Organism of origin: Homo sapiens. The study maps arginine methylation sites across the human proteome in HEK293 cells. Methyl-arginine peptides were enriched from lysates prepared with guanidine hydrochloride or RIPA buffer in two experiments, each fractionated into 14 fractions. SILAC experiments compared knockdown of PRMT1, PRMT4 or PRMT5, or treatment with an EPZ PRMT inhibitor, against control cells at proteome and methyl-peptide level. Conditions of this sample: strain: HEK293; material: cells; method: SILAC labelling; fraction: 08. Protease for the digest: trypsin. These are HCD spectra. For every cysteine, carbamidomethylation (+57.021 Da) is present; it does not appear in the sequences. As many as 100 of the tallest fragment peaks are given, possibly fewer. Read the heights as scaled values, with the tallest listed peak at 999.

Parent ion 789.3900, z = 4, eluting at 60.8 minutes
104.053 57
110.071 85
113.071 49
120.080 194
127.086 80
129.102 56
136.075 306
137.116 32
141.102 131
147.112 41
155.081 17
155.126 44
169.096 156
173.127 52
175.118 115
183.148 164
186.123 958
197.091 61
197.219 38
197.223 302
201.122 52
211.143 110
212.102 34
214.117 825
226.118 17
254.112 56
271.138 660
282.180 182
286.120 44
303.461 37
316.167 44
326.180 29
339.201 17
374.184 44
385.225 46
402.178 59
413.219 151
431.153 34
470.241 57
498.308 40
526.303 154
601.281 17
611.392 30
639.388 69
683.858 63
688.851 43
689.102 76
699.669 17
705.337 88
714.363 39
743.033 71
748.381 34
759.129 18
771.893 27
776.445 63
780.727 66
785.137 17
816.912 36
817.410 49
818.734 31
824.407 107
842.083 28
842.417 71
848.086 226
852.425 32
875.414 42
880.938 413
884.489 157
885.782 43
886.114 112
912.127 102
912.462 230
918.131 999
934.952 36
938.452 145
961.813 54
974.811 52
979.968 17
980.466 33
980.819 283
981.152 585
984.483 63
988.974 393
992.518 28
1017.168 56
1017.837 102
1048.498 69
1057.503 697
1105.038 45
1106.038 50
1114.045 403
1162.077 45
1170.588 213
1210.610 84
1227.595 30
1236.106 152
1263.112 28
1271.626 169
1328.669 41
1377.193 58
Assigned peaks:
| m/z | ion |
|---|---|
| 104.053 | M immonium |
| 110.071 | H immonium |
| 127.086 | int(PG-CO) |
| 155.081 | int(PG) |
| 173.127 | int(TV-CO) |
| 175.118 | y(1) |
| 183.148 | int(PI-CO) |
| 186.123 | a(2) |
| 197.091 | b(2)-NH3 |
| 201.122 | int(TV) |
| 211.143 | int(PI) |
| 212.102 | int(PGG) |
| 214.117 | b(2) |
| 254.112 | b(3)-NH3 |
| 271.138 | b(3) |
| 282.180 | int(PIA) |
| 286.120 | int(GMP) |
| 316.167 | int(IAM) |
| 374.184 | a(4) |
| 402.178 | b(4) |
| 413.219 | int(MPIA) |
| 526.303 | int(PIAML) |
| 639.388 | int(PIAMLL) |
| 683.858 | y(13)^2 |
| 705.337 | y(20)^3 |
| 743.033 | y(21)^3 |
| 748.381 | y(14)^2 |
| 780.727 | y(22)^3 |
| 816.912 | y(15)^2 |
| 817.410 | y(15)^2 isotope |
| 824.407 | y(23)^3 |
| 848.086 | y(24)^3 |
| 852.425 | y(16)^2 |
| 880.938 | y(17)^2 |
| 884.489 | y(8) |
| 885.782 | y(25)^3 |
| 886.114 | y(25)^3 isotope |
| 918.131 | y(26)^3 |
| 938.452 | y(18)^2 |
| 961.813 | y(27)^3 |
| 979.968 | y(19)-H2O^2 |
| 980.466 | y(19)-NH3^2 |
| 980.819 | y(28)^3 |
| 981.152 | y(28)^3 isotope |
| 988.974 | y(19)^2 |
| 1048.498 | y(20)-H2O^2 |
| 1057.503 | y(20)^2 |
| 1105.038 | y(21)-H2O^2 |
| 1114.045 | y(21)^2 |
| 1162.077 | y(22)-NH3^2 |
| 1170.588 | y(22)^2 |
| 1210.610 | y(12) |
| 1227.595 | y(23)-NH3^2 |
| 1236.106 | y(23)^2 |
| 1263.112 | y(24)-NH3^2 |
| 1271.626 | y(24)^2 |
Candidate sequences:
1) NVGMPIAMLLHTDGAHERPGGDATVTISHR via the M+1 peak: 90%
PTMs: none | Formula: C133H217N43O42S2 | Calculated monoisotopic mass: 3152.5608 Da | Backbone bonds with an ion: 19 of 29 | Protein: Bifunctional methylenetetrahydrofolate dehydrogenase/cyclohydrolase, mitochondrial (MTHFD2, P13995) | Residues: 204-233 | Taxon: Homo sapiens | Precursor neutral mass: 3153.531 Da (M+1 peak) | Order not fixed by the main ion series: N1-V2, P19-D22, A23-H29